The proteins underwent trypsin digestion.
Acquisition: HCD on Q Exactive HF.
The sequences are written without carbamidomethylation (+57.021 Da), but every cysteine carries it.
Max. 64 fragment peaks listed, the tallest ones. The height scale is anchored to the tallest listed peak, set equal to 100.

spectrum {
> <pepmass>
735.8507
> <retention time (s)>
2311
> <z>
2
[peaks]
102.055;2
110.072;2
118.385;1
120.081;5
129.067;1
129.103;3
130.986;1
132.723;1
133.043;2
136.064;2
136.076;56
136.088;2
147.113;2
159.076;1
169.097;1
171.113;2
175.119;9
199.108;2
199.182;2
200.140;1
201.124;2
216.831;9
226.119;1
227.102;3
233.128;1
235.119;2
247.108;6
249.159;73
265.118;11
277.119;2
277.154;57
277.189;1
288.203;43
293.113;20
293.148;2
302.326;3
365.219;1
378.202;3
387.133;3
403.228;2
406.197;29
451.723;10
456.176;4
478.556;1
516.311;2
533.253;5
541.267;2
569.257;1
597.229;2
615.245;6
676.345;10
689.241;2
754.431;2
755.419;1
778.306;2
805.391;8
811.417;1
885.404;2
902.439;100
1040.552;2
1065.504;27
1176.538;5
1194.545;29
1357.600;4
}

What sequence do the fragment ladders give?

Precursor m/z = 735.8507, charge = 2+, neutral mass = 1469.687 Da.

y series, C-terminal end first, starting from the mass of water plus a proton (19.018):
y1 175.119: +156.101 = R
y2 288.203: +113.084 = L/I
y3 403.228: +115.025 = D
y4 516.311: +113.083 = L/I
y5 676.345: +160.034 = C(+57.02)
y6 805.391: +129.046 = E
y7 902.439: +97.048 = P
y8 1065.504: +163.065 = Y
y9 1194.545: +129.041 = E
y10 1357.600: +163.055 = Y
Taking the last y ion from MH+ leaves 113.09 = L/I

With a proton (1.007) as the starting point, the b ladder from the N-terminus reads:
b2 277.154: +276.147 = perhaps L/I + Y (order unknown)
b3 406.197: +129.043 = E
b4 569.257: +163.060 = Y

With a calculated mass of 1469.686 Da, IYEYPECLDLR is the matched peptide. The ladders do not distinguish L from I.

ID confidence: 99%
Annotated peaks: {"175.119": "y1", "288.203": "y2", "403.228": "y3", "516.311": "y4", "676.345": "y5", "805.391": "y6", "902.439": "y7", "451.723": "y7^2", "1065.504": "y8", "533.253": "y8^2", "1194.545": "y9", "1357.600": "y10", "277.154": "b2", "406.197": "b3", "569.257": "b4", "1176.538": "y9-H2O", "249.159": "a2", "378.202": "a3", "541.267": "a4", "199.108": "int(PE-CO)", "227.102": "int(PE)", "265.118": "int(YE-CO)", "293.113": "int(YE)", "387.133": "int(PEC)", "456.176": "int(YEY)", "615.245": "int(PECLD)", "102.055": "E immonium", "133.043": "C(cam) immonium", "136.076": "Y immonium"}